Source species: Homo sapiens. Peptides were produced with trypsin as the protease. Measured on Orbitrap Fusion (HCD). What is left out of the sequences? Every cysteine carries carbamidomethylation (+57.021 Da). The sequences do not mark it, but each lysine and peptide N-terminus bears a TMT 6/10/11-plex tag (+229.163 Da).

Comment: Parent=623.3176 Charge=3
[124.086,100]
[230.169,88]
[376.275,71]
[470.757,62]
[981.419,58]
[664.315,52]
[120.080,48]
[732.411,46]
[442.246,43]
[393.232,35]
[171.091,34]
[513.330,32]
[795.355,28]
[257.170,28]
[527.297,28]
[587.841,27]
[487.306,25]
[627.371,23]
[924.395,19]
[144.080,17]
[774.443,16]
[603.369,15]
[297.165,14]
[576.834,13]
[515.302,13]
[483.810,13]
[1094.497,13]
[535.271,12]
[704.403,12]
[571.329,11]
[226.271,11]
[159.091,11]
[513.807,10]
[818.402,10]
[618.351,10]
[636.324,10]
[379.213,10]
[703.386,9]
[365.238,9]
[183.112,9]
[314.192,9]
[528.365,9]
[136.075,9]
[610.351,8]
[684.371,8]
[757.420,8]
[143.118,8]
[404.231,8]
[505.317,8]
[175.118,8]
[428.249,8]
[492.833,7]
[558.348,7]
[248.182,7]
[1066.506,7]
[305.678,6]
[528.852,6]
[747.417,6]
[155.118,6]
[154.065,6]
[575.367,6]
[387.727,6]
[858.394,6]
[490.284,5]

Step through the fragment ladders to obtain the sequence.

Converting the precursor at m/z 623.3176 (3+) to neutral mass gives 1866.931 Da.

Starting from water plus a proton (19.018), the y series reads from the C-terminus:
y1 376.275: +357.257 = K(+229.16)
y2 513.330: +137.055 = H
y3 627.371: +114.041 = N
y4 774.443: +147.072 = F
Intact peptide (MH+) less the final y ion: 1093.50 = a gap that this step does not resolve

In the b series, reading runs from the N-terminus and begins at a proton (1.007):
b2 404.231: +403.224 = a gap consistent with S + S, after taking off the terminal +229.16
b3 535.271: +131.040 = M
b4 664.315: +129.044 = E
b5 795.355: +131.040 = M
b6 924.395: +129.040 = E
b7 981.419: +57.024 = G
b8 1094.497: +113.078 = L/I

These steps get as far as [403.224 Da]MEMEGLFNHK, leaving the gaps open. Each L may be isoleucine.

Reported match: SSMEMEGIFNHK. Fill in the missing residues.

The gap of 403.224 is [TMT6plex]-SS, calculated 403.227.
The peptide's calculated mass is 1866.937 Da.

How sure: confident
Interpreted peaks: 120.080 -> Imm-F | 230.169 -> tag ion | 257.170 -> y2++ | 305.678 -> y3-NH3++ | 314.192 -> y3++ | 376.275 -> y1+ | 379.213 -> y4-NH3++ | 387.727 -> y4++ | 404.231 -> b2+ | 513.330 -> y2+ | 535.271 -> b3+ | 610.351 -> y3-NH3+ | 627.371 -> y3+ | 636.324 -> a4+ | 664.315 -> b4+ | 757.420 -> y4-NH3+ | 774.443 -> y4+ | 795.355 -> b5+ | 924.395 -> b6+ | 981.419 -> b7+ | 1066.506 -> a8+ | 1094.497 -> b8+